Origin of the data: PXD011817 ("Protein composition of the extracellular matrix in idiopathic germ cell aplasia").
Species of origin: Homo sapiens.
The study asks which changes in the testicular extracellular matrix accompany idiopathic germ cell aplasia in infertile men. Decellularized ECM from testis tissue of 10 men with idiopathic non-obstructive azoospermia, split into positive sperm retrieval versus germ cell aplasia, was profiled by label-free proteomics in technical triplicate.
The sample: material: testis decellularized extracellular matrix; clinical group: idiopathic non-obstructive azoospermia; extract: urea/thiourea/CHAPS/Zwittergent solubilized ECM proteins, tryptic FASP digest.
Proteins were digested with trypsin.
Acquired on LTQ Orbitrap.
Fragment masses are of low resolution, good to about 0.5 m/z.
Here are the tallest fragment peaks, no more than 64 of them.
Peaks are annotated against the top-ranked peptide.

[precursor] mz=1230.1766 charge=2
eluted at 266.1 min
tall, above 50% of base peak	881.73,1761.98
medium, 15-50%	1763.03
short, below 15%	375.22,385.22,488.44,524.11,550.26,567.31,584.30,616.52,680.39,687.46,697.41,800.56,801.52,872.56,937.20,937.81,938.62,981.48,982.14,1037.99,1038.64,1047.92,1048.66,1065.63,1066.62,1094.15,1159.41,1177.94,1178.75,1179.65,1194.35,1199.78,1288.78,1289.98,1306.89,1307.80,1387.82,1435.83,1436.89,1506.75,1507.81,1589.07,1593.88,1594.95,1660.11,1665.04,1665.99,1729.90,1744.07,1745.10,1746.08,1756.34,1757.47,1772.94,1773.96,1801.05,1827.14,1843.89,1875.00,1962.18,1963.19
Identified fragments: 375.22 is y3, 385.22 is b3, 488.44 is y4, 567.31 is b5-H2O, 616.52 is y6, 680.39 is b6-H2O, 687.46 is y7, 800.56 is y8, 801.52 is y8 isotope, 872.56 is y17-H2O²⁺, 881.73 is y17²⁺, 937.81 is y18²⁺ or y9, 1048.66 is y10-NH3, 1065.63 is y10, 1066.62 is y10 isotope, 1159.41 is y22²⁺, 1178.75 is y11, 1179.65 is y11 isotope, 1288.78 is y12-H2O, 1306.89 is y12, 1307.80 is y12 isotope, 1435.83 is y13, 1436.89 is y13 isotope, 1506.75 is y14, 1507.81 is y14 isotope, 1593.88 is y15, 1594.95 is y15 isotope, 1665.04 is y16, 1665.99 is y16 isotope, 1744.07 is y17-H2O, 1761.98 is y17, 1763.03 is y17 isotope, 1772.94 is b16, 1773.96 is b16 isotope, 1962.18 is y19, 1963.19 is y19 isotope
Best hit: (+43.01)-VLELSIPASAEQIQHLAGAIAER (strong)
Modifications: carbamylation on the N-terminus
Precursor mass error: +8.4 ppm
Cleavages seen: 16 of 22
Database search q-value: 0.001
Protein's organism: Homo sapiens